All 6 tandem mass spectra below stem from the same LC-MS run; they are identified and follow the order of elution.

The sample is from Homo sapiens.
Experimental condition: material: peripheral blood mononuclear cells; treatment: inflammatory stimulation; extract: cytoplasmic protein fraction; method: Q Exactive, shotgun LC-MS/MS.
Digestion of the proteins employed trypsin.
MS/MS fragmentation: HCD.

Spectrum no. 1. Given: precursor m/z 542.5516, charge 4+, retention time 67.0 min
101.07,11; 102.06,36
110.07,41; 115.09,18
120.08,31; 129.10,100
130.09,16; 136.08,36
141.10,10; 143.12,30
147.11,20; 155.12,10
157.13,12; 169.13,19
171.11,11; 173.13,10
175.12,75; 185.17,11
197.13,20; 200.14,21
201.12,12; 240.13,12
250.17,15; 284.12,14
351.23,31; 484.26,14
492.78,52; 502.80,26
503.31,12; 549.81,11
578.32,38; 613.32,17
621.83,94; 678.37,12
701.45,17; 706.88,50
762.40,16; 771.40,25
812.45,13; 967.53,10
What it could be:
1. LKTSPVEGLSGNPADLEKRR (prob. 90%)
Modified residues: none; Calculated monoisotopic mass: 2166.1757 Da; Source protein: Plasma membrane calcium-transporting ATPase 4 (ATP2B4, P23634)
Ion assignments: imm(E) at 102.06, int. GL-CO at 143.12, int. PV-CO at 169.13, int. GL at 171.11, int. LS-CO at 173.13, y1 at 175.12, int. PV at 197.13, int. LS at 201.12, int. PAD at 284.12, y5(2+) at 351.23, y8(2+) at 492.78, y9(2+) at 549.81, y10(2+) at 578.32, y11-NH3(2+) at 613.32, y11(2+) at 621.83, y12(2+) at 678.37, y5 at 701.45, y13(2+) at 706.88, y14-H2O(2+) at 762.40, y14(2+) at 771.40, b8 at 812.45, y8-NH3 at 967.53

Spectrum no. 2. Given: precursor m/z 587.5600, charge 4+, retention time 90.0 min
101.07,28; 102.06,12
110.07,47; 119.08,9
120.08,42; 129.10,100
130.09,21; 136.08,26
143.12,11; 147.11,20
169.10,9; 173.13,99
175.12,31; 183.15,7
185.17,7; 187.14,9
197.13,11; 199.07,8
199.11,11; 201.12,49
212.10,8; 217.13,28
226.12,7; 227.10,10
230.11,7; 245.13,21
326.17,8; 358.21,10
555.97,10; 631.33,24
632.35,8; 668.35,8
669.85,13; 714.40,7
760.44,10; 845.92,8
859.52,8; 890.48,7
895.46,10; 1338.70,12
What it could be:
1. TVLPFVNTHPDKLRNPC(+57.02)PNK (prob. 90%)
Modified residues: carbamidomethylation on C17; Calculated monoisotopic mass: 2346.2267 Da; Source protein: Integrin beta-2 (ITGB2, P05107)
Ion assignments: imm(H) at 110.07, imm(F) at 120.08, y1-H2O at 129.10, y1-NH3 at 130.09, y1 at 147.11, a2 at 173.13, b2 at 201.12, int. NP at 212.10, int. PF-CO at 217.13, int. PF at 245.13, y3 at 358.21, y11(2+) at 669.85, y15(2+) at 895.46, y11 at 1338.70

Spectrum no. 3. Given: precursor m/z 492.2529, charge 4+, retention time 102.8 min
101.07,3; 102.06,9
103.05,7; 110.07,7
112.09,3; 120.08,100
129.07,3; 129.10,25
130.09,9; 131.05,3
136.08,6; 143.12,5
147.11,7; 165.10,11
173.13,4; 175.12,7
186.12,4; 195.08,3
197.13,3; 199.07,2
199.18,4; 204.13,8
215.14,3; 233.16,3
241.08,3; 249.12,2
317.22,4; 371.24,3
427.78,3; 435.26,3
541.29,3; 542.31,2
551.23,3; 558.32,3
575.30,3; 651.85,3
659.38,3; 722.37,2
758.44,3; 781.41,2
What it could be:
1. FQESEERPKLFEELGK (prob. 90%)
Modified residues: none; Calculated monoisotopic mass: 1964.9844 Da; Source protein: Heat shock 70 kDa protein 4 (HSPA4, P34932)
Ion assignments: imm(Q) at 101.07, imm(E) at 102.06, imm(R-NH3) at 112.09, imm(F) at 120.08, y1-H2O at 129.10, y1-NH3 at 130.09, y1 at 147.11, y2-H2O at 186.12, y2 at 204.13, y3 at 317.22, y5 at 575.30, y6 at 722.37, y13(2+) at 781.41

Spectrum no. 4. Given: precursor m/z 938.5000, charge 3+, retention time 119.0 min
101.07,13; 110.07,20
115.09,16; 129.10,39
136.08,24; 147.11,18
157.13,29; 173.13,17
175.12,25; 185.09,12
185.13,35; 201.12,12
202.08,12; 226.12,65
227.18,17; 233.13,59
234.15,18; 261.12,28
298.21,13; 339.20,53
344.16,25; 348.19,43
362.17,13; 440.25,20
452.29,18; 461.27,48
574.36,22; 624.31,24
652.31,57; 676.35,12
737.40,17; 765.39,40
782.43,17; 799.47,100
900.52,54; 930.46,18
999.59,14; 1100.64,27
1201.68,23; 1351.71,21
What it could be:
1. IAESNHIKLSGSNPYTTVTPQIINSK as its M+1 isotope (prob. 90%)
Modified residues: none; Calculated monoisotopic mass: 2811.4767 Da; Source protein: Alpha-actinin-4 (ACTN4, O43707)
Ion assignments: imm(Q) at 101.07, imm(H) at 110.07, y1-H2O at 129.10, imm(Y) at 136.08, y1 at 147.11, a2 at 157.13, int. LS-CO at 173.13, b2 at 185.13, int. LS at 201.12, int. SN at 202.08, int. PQ at 226.12, int. II at 227.18, int. PY-CO at 233.13, y2 at 234.15, int. PY at 261.12, int. PQI at 339.20, int. PYT-H2O at 344.16, y3 at 348.19, int. PYT at 362.17, int. TPQI at 440.25, int. PQII at 452.29, y4 at 461.27, y5 at 574.36, a6 at 624.31, b6 at 652.31, b13(2+) at 676.35, a7 at 737.40, b7 at 765.39, y7-NH3 at 782.43, y7 at 799.47, y8 at 900.52, y9 at 999.59, y10 at 1100.64, y11 at 1201.68, b13 at 1351.71

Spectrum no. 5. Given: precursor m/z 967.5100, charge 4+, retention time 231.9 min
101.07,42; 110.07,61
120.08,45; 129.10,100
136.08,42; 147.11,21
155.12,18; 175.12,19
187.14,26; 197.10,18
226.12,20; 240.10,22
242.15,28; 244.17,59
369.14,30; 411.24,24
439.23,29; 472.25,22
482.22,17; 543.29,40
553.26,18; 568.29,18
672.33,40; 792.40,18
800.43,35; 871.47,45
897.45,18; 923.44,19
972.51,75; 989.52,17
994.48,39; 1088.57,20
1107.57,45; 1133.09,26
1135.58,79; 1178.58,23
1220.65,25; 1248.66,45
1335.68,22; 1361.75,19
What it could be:
1. TLSHPQQMALLDQTKTLAESALQLLYTAKEAGGNPK (prob. 99%)
Modified residues: none; Calculated monoisotopic mass: 3866.0248 Da; Source protein: Talin-1 (TLN1, Q9Y490)
Ion assignments: imm(Q) at 101.07, imm(H) at 110.07, y1-H2O at 129.10, imm(Y) at 136.08, y1 at 147.11, a2 at 187.14, int. PQ at 226.12, int. LQ at 242.15, y2 at 244.17, a4 at 411.24, b4 at 439.23, y5 at 472.25, y6 at 543.29, y11(2+) at 568.29, y7 at 672.33, b7 at 792.40, y8 at 800.43, y9 at 871.47, b8 at 923.44, y10 at 972.51, b18(2+) at 989.52, b9 at 994.48, b10 at 1107.57, b21(2+) at 1133.09, y11 at 1135.58, b11 at 1220.65, y12 at 1248.66, b12 at 1335.68, y13 at 1361.75

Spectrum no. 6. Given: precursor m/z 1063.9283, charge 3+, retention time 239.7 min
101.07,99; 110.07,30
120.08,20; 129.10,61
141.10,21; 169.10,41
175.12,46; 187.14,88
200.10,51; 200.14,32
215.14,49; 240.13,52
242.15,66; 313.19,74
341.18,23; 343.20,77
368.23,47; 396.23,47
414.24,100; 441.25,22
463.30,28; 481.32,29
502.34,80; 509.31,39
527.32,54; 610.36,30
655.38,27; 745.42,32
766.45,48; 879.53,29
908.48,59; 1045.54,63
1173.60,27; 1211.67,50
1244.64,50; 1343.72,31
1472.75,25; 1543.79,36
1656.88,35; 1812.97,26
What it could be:
1. TLQALQIPAAKLEGVLAEVAQHYQDTLIR (prob. 99%)
Modified residues: none; Calculated monoisotopic mass: 3188.7557 Da; Source protein: Ras GTPase-activating-like protein IQGAP1 (IQGAP1, P46940)
Ion assignments: imm(Q) at 101.07, imm(H) at 110.07, int. PA-CO at 141.10, int. PA at 169.10, y1 at 175.12, a2 at 187.14, int. QA at 200.10, int. AK at 200.14, b2 at 215.14, int. PAA at 240.13, int. LQ at 242.15, int. LQA at 313.19, b3 at 343.20, int. PAAK at 368.23, b4-H2O at 396.23, b4 at 414.24, int. QALQ at 441.25, int. PAAKL at 481.32, y4 at 502.34, b5-H2O at 509.31, b5 at 527.32, int. PAAKLE at 610.36, b6 at 655.38, y6 at 745.42, y7 at 908.48, y8 at 1045.54, y9 at 1173.60, y22(2+) at 1211.67, y10 at 1244.64, y11 at 1343.72, y12 at 1472.75, y13 at 1543.79, y14 at 1656.88, y16 at 1812.97